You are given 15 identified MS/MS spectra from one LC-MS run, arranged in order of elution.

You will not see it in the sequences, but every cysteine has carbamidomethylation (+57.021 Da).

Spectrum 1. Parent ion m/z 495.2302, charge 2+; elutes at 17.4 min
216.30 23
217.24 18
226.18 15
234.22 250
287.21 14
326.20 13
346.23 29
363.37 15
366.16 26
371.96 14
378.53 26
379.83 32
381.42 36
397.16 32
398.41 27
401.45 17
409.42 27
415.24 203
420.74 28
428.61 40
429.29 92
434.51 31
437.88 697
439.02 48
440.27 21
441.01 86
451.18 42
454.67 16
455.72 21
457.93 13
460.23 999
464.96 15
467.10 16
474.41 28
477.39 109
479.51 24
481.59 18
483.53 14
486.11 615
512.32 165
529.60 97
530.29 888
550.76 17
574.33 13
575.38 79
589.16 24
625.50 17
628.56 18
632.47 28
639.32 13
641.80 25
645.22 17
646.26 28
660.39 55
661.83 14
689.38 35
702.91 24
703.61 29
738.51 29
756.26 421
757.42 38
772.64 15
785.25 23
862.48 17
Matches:
  DGNKDPESK (very high)
Bonds covered: 5 of 8; Species: Nephila pilipes; Neutral mass: 988.446 Da; Order taken from the database: N3-K4, P6-E7, S8-K9
Fragment assignments: {"y2": 234.22, "y3-NH3": 346.23, "b4-H2O": 397.16, "y7++": 409.42, "b4": 415.24, "y8++": 437.88, "y4": 460.23, "prec-H2O++": 486.11, "b5-H2O": 512.32, "b5": 530.29, "y5": 575.38, "b7": 756.26, "b7 isotope": 757.42}

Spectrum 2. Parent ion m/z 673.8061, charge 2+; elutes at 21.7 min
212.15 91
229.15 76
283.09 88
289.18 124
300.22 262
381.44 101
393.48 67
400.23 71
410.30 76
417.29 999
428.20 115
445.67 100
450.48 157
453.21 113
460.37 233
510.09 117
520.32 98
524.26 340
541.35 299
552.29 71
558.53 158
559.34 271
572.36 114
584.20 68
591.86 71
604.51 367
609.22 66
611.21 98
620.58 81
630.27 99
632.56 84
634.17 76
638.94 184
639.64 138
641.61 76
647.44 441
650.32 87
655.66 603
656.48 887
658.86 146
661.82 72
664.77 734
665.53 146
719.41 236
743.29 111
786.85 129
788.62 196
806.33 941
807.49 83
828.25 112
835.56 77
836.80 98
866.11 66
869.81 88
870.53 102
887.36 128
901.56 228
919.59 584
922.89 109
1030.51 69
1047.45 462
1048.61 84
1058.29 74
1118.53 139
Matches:
  NNAQLSDGSGNNR (very high)
Bonds covered: 8 of 12; Species: Nephila pilipes; Neutral mass: 1345.598 Da; Order taken from the database: G8-S9, G10-N11, N12-R13
Fragment assignments: {"b2-NH3": 212.15, "b2": 229.15, "b3-NH3": 283.09, "y2": 289.18, "b3": 300.22, "a4": 400.23, "b4-H2O": 410.30, "b4": 428.20, "y4": 460.37, "y10++ or b5-NH3": 524.26, "b5": 541.35, "y6": 604.51, "prec-H2O++": 664.77, "y7": 719.41, "b7": 743.29, "y8": 806.33, "y8 isotope": 807.49, "b9-NH3": 870.53, "b9": 887.36, "y9-H2O": 901.56, "y9": 919.59, "y10": 1047.45, "y10 isotope": 1048.61, "b11": 1058.29, "y11": 1118.53}

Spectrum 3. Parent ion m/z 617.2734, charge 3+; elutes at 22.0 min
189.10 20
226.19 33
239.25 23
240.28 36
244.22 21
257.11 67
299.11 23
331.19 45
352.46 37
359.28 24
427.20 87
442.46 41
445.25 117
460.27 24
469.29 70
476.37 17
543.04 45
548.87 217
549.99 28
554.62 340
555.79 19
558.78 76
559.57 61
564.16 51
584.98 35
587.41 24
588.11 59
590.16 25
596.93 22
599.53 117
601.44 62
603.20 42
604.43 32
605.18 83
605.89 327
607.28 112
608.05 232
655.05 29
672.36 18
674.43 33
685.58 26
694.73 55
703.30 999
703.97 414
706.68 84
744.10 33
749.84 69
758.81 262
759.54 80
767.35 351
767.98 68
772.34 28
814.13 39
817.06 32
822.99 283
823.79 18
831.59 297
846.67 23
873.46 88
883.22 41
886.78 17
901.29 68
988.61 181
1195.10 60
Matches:
  STQQPTTSSNDGYGNHR (very high)
Bonds covered: 4 of 16; Species: Nephila pilipes; Neutral mass: 1848.798 Da; Order taken from the database: S1-T2, T6-R17
Fragment assignments: {"b2": 189.10, "b3-H2O": 299.11, "b4-H2O": 427.20, "b4": 445.25, "y15-H2O+++": 548.87, "y15+++": 554.62, "y12++": 655.05, "y6 or y13++": 703.30, "y14-H2O++ or y14-NH3++": 758.81, "y14++": 767.35, "y15++ or b8": 831.59}

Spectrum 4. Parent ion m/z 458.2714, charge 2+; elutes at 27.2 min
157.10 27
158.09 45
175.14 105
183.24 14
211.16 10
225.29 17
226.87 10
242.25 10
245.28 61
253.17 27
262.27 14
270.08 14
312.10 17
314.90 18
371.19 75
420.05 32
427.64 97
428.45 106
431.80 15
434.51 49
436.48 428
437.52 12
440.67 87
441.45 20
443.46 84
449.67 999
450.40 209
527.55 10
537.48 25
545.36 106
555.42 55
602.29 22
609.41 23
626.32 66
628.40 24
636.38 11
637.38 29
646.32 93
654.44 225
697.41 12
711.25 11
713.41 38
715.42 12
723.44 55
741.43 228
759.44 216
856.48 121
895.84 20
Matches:
  RLTPSVSR (very high)
Bonds covered: 6 of 7; Species: Nephila pilipes; Neutral mass: 914.528 Da; Order taken from the database: P4-S5
Fragment assignments: {"y1-H2O": 157.10, "y1-NH3": 158.09, "y1": 175.14, "a2": 242.25, "y2-NH3": 245.28, "b2-NH3": 253.17, "prec-H2O++": 449.67, "y5": 545.36, "b5": 555.42, "a6": 626.32, "y6-H2O": 628.40, "b6-H2O": 636.38, "b6-NH3": 637.38, "y6": 646.32, "b6": 654.44, "a7": 713.41, "b7-H2O": 723.44, "b7": 741.43, "y7": 759.44}

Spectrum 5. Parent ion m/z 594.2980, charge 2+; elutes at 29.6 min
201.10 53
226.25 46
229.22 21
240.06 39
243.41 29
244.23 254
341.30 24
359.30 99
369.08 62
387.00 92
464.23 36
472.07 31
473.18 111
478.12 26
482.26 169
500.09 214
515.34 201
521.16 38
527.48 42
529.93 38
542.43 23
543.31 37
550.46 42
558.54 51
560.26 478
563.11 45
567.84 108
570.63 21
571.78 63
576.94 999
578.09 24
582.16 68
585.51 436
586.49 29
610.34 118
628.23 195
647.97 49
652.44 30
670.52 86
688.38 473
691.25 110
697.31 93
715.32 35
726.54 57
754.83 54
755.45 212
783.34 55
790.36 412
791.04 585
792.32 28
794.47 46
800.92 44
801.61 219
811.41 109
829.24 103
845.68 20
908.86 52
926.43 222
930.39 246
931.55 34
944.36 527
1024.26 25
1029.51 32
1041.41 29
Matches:
  GTVELQSNDPK (very high)
Bonds covered: 9 of 10; Species: Nephila pilipes; Neutral mass: 1186.581 Da; Order taken from the database: G1-T2
Fragment assignments: {"b3-H2O": 240.06, "y2": 244.23, "y3": 359.30, "b4-H2O": 369.08, "b4": 387.00, "y4": 473.18, "b5-H2O": 482.26, "b5": 500.09, "y9++": 515.34, "y5": 560.26, "prec-H2O++": 585.51, "b6-H2O": 610.34, "b6": 628.23, "y6": 688.38, "b7-H2O": 697.31, "b7": 715.32, "y7-H2O": 783.34, "b8-H2O": 811.41, "b8": 829.24, "b9-H2O": 926.43, "y8": 930.39, "y8 isotope": 931.55, "b9": 944.36, "b10-NH3": 1024.26, "y9": 1029.51, "b10": 1041.41}

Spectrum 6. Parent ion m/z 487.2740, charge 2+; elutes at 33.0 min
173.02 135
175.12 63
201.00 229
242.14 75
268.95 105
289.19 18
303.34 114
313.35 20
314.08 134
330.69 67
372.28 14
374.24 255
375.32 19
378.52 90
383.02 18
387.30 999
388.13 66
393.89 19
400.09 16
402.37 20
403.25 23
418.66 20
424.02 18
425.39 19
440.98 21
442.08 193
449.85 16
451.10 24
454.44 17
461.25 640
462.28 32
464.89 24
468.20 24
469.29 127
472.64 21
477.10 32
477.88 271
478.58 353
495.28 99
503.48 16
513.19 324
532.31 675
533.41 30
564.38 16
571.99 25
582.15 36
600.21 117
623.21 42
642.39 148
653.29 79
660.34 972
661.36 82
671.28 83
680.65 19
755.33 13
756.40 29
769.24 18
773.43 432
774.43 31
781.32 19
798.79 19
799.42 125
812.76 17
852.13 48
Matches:
  SLIQASAQR (very high)
Bonds covered: 7 of 8; Species: Nephila pilipes; Neutral mass: 972.533 Da; Order taken from the database: S1-L2
Fragment assignments: {"a2": 173.02, "y1": 175.12, "b2": 201.00, "y2": 303.34, "b3": 314.08, "y6++": 330.69, "y3": 374.24, "y3 isotope": 375.32, "y7++": 387.30, "b4": 442.08, "y4": 461.25, "y4 isotope": 462.28, "prec-H2O++": 478.58, "b5-H2O": 495.28, "b5": 513.19, "y5": 532.31, "y5 isotope": 533.41, "b6": 600.21, "y6-H2O": 642.39, "b7-H2O": 653.29, "y6": 660.34, "y6 isotope": 661.36, "b7": 671.28, "y7-NH3": 756.40, "y7": 773.43, "y7 isotope": 774.43, "b8": 799.42}

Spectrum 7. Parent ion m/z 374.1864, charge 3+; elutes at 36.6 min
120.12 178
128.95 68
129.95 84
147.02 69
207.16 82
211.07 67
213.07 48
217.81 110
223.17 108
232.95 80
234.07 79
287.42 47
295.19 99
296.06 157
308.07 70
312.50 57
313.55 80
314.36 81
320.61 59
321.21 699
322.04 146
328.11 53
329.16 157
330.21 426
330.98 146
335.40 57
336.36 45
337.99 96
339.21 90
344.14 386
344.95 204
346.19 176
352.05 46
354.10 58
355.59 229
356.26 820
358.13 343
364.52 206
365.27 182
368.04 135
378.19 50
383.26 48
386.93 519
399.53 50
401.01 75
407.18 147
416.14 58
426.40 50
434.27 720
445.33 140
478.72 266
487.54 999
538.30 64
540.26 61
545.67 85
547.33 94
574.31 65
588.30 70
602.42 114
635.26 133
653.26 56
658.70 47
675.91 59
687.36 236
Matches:
  FCHELISSK (very high)
Bonds covered: 7 of 8; Species: Nephila pilipes; Neutral mass: 1119.537 Da; Order taken from the database: none
Fragment assignments: {"imm F": 120.12, "y1": 147.02, "y4++": 217.81, "b3++": 223.17, "b2": 308.07, "y3": 321.21, "b5++": 344.14, "y7++": 407.18, "y4": 434.27, "b3": 445.33, "y8++": 487.54, "y5": 547.33, "b4": 574.31, "b5": 687.36}

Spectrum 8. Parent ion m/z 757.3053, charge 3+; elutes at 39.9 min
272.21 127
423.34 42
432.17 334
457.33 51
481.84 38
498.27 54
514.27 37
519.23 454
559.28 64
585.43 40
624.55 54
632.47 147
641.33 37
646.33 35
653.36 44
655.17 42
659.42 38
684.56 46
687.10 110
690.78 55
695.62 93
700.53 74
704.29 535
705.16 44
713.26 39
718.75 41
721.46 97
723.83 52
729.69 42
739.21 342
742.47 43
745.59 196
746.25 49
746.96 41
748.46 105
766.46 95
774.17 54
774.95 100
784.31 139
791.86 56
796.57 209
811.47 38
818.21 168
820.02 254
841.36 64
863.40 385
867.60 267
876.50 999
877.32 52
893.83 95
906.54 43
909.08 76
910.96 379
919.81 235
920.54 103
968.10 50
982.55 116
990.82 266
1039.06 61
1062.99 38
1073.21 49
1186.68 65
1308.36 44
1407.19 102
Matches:
  QCSCVCNGGGGGNVCAISCPR (very high)
Bonds covered: 9 of 20; Species: Nephila pilipes; Neutral mass: 2268.894 Da; Order taken from the database: Q1-V5, C6-G9, G10-N13, P20-R21
Fragment assignments: {"y2": 272.21, "y3": 432.17, "y8++": 481.84, "y4": 519.23, "y12++": 624.55, "y5": 632.47, "b14++": 704.29, "b15++": 784.31, "y16++": 818.21, "b16++": 820.02, "y7": 863.40, "b17-H2O++ or y17++": 867.60, "b17++": 876.50, "b18-H2O++": 910.96, "b18++": 919.81, "y19-H2O++": 982.55, "b13": 1308.36}

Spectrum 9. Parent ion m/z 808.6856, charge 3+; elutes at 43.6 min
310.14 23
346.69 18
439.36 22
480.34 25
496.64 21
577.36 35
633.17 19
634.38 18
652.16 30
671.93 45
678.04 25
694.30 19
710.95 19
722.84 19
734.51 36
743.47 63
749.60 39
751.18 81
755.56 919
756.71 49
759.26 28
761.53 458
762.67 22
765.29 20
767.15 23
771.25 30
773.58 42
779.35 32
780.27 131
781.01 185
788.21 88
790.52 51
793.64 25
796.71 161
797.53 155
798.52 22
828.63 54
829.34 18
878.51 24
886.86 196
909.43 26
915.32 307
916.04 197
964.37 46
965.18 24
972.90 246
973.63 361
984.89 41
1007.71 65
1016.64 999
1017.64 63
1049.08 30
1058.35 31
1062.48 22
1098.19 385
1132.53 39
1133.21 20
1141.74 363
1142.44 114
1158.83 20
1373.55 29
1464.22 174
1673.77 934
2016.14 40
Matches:
  AASYSDGVNGEM[Oxidation]YAGAGRPDEYK (very high)
Bonds covered: 12 of 22; Species: Nephila pilipes; Neutral mass: 2423.035 Da; Order taken from the database: G10-E11, M12-A16, G17-D20, Y22-K23
Fragment assignments: {"y2": 310.14, "y3": 439.36, "b5": 480.34, "b6-H2O": 577.36, "b7": 652.16, "b8": 751.18, "y21-H2O+++": 755.56, "y21+++": 761.53, "y14++": 780.27, "b16++": 781.01, "y6-NH3": 790.52, "y16++": 886.86, "y17++": 915.32, "y18++": 972.90, "y19++": 1016.64, "b21-H2O++": 1049.08, "y20++": 1098.19, "y21-H2O++": 1132.53, "y21++": 1141.74, "y12": 1373.55, "y15": 1673.77}

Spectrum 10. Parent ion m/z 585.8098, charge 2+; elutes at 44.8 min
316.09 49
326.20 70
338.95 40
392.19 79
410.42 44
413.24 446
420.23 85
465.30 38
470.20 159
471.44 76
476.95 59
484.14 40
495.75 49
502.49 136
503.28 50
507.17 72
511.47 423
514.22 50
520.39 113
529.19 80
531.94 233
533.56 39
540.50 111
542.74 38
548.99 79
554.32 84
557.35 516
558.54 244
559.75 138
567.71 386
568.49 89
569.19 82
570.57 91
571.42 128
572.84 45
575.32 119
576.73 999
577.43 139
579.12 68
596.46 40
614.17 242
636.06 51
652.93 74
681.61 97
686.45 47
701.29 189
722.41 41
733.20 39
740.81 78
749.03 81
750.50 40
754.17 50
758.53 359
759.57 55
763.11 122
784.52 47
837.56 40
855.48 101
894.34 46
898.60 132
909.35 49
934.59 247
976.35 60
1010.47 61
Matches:
  SGKGGGLGSGPPSL (very high)
Bonds covered: 6 of 13; Species: Nephila pilipes; Neutral mass: 1169.605 Da; Order taken from the database: S1-K3, G6-S9, P12-S13
Fragment assignments: {"y3": 316.09, "y4": 413.24, "y5": 470.20, "b13++": 520.39, "y6 or b7": 557.35, "prec-H2O++": 576.73, "y7 or b8": 614.17, "b9": 701.29, "b10": 758.53, "b10 isotope": 759.57, "y9": 784.52, "b11-H2O": 837.56, "b11": 855.48, "y11": 898.60, "b12-H2O": 934.59}

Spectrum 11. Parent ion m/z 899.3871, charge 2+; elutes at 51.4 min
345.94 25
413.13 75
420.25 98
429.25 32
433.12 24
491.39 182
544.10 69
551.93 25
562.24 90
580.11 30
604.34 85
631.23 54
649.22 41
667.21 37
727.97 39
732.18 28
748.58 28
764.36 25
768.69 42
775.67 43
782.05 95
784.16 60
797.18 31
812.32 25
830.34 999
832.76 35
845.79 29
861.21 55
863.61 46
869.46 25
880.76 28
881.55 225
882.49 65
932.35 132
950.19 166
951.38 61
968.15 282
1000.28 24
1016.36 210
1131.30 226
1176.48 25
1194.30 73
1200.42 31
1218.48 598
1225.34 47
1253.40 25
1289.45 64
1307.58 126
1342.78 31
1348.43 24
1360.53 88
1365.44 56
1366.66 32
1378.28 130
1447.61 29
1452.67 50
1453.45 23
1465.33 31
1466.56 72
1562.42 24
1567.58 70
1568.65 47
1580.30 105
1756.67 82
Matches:
  TEDSFSDDAPELASDAK (very high)
Bonds covered: 12 of 16; Species: Nephila pilipes; Neutral mass: 1796.760 Da; Order taken from the database: T1-E2, D8-A9, P10-E11, A16-K17
Fragment assignments: {"b3": 345.94, "y4": 420.25, "b4": 433.12, "y5": 491.39, "b5-H2O": 562.24, "b5": 580.11, "y6": 604.34, "b6-H2O": 649.22, "b6": 667.21, "b7-H2O": 764.36, "b7": 782.05, "y15++": 784.16, "y8-H2O": 812.32, "y8": 830.34, "b9-H2O": 950.19, "b9-H2O isotope": 951.38, "b9": 968.15, "y10": 1016.36, "y11": 1131.30, "b11-H2O": 1176.48, "b11": 1194.30, "y12-H2O": 1200.42, "y12": 1218.48, "b12-H2O": 1289.45, "b12": 1307.58, "y13-NH3": 1348.43, "b13-H2O": 1360.53, "y13": 1365.44, "b13": 1378.28, "b14-H2O": 1447.61, "y14": 1452.67, "b14": 1465.33, "b15-H2O": 1562.42, "y15": 1567.58, "y15 isotope": 1568.65, "b15": 1580.30}

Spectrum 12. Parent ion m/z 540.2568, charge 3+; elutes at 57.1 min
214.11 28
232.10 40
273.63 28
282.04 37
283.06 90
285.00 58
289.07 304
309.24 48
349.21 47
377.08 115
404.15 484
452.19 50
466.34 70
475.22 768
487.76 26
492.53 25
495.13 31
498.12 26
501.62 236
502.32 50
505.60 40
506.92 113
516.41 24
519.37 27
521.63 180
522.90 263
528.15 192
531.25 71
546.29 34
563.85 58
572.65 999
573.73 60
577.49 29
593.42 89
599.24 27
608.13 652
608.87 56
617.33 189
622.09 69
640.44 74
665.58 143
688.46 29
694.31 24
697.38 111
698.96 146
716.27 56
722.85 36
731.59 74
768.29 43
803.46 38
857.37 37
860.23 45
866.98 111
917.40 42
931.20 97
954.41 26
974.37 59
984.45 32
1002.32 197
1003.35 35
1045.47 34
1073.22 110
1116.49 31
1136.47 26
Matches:
  GVGYGPGGASGAAAAADGGR (very high)
Bonds covered: 15 of 19; Species: Nephila pilipes; Neutral mass: 1617.749 Da; Order taken from the database: G1-Y4, G19-R20
Fragment assignments: {"y2": 232.10, "y3": 289.07, "b4": 377.08, "y4": 404.15, "y11++": 452.19, "b12++": 466.34, "y5": 475.22, "y12++": 487.76, "b13++": 501.62, "y13++": 516.41, "y6-H2O or b14-H2O++": 528.15, "b6": 531.25, "y6": 546.29, "b15++": 572.65, "y15++": 593.42, "b16++": 608.13, "y7": 617.33, "b17++": 665.58, "b9": 716.27, "b10": 803.46, "b11": 860.23, "b12": 931.20, "y12": 974.37, "b13": 1002.32, "b13 isotope": 1003.35, "b14": 1073.22}

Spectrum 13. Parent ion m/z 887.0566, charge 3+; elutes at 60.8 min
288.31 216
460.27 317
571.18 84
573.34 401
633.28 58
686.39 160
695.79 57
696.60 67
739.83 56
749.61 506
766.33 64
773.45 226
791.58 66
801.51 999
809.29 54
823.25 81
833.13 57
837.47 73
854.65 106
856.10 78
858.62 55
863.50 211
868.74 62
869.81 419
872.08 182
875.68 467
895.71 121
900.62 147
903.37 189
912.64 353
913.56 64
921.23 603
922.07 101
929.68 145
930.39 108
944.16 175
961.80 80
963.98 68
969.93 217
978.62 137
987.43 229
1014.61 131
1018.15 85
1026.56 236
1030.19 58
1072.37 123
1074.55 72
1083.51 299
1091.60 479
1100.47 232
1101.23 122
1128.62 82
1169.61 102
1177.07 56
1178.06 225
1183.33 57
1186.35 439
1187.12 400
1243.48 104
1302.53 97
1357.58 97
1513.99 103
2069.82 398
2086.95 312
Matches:
  GRDNQSDNGQDDNDNNVDILGDLR (very high)
Bonds covered: 13 of 23; Species: Nephila pilipes; Neutral mass: 2658.148 Da; Order taken from the database: G1-Q5, S6-D7, N8-G9, N13-D14, G21-D22, L23-R24
Fragment assignments: {"y2": 288.31, "y4": 460.27, "b5": 571.18, "y5": 573.34, "y6": 686.39, "b14++": 766.33, "b7": 773.45, "y7": 801.51, "b15++": 823.25, "y15++": 858.62, "y8": 900.62, "b17-H2O++": 921.23, "b17++": 929.68, "y17++": 944.16, "b18-H2O++": 978.62, "b18++": 987.43, "y9": 1014.61, "b10": 1072.37, "b20-H2O++": 1091.60, "y10": 1128.62, "b11-H2O": 1169.61, "b22++": 1186.35, "y11 or b23++": 1243.48, "b12": 1302.53, "y12": 1357.58, "b19": 2086.95}

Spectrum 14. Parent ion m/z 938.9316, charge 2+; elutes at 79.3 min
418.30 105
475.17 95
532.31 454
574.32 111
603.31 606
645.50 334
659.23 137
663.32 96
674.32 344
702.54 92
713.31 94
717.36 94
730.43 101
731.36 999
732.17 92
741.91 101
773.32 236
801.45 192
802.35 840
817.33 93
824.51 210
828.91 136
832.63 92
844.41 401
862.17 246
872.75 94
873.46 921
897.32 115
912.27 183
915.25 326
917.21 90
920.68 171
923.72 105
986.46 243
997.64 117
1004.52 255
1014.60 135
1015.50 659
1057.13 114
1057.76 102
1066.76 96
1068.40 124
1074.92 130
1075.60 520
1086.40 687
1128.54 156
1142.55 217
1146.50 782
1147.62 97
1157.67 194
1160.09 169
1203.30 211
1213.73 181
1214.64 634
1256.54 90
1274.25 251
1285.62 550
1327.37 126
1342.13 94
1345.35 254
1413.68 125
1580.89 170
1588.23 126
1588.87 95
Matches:
  GYGGEGAAGAAAAAAGAAGGEGGR (very high)
Bonds covered: 16 of 23; Species: Nephila pilipes; Neutral mass: 1875.849 Da; Order taken from the database: G1-Y2, G3-E5, G6-A7, G22-R24
Fragment assignments: {"y4": 418.30, "y5": 475.17, "y6": 532.31, "b7-H2O": 574.32, "y7": 603.31, "b8": 663.32, "y8": 674.32, "y9-H2O": 713.31, "y9": 731.36, "y9 isotope": 732.17, "b10-H2O": 773.32, "y10": 802.35, "y22++": 828.91, "b11-H2O": 844.41, "b11": 862.17, "y11": 873.46, "b13-H2O": 986.46, "b13": 1004.52, "y13": 1015.50, "b14": 1075.60, "y14": 1086.40, "b15-H2O": 1128.54, "b15": 1146.50, "b15 isotope": 1147.62, "y15": 1157.67, "y16": 1214.64, "b17-H2O": 1256.54, "y17": 1285.62, "y19": 1413.68, "b21": 1588.87}

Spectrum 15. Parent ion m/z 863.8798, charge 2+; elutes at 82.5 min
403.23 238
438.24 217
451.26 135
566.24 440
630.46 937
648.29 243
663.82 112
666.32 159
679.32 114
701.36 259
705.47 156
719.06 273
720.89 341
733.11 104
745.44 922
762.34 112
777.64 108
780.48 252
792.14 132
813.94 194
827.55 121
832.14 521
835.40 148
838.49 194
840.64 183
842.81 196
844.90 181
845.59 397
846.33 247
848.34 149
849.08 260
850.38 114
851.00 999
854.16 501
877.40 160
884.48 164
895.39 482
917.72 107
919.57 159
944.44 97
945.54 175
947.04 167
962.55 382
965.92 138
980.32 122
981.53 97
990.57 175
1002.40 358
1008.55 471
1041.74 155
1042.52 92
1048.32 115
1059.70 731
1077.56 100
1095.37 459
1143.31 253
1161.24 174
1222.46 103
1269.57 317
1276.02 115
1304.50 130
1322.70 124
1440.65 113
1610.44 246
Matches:
  DMEETILDTLDEM[Oxidation]R (very high)
Bonds covered: 7 of 13; Species: Nephila pilipes; Neutral mass: 1725.745 Da; Order taken from the database: D1-E4, T5-I6, E12-R14
Fragment assignments: {"y3": 451.26, "y4": 566.24, "y5": 679.32, "b6-H2O": 701.36, "b6": 719.06, "y6-H2O": 762.34, "y6": 780.48, "b7": 832.14, "y7-H2O": 877.40, "y7": 895.39, "y8-H2O": 990.57, "y8": 1008.55, "b9": 1048.32, "y10": 1222.46}

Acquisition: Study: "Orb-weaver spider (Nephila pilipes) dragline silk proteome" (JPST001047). The sample derives from Nephila pilipes. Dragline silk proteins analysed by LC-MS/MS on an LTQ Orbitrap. Conditions of this sample: material: dragline silk. Peptides were produced with trypsin as the protease. The mass spectrometer used for acquisition was LTQ Orbitrap. Fragment m/z values are accurate only to about 0.5.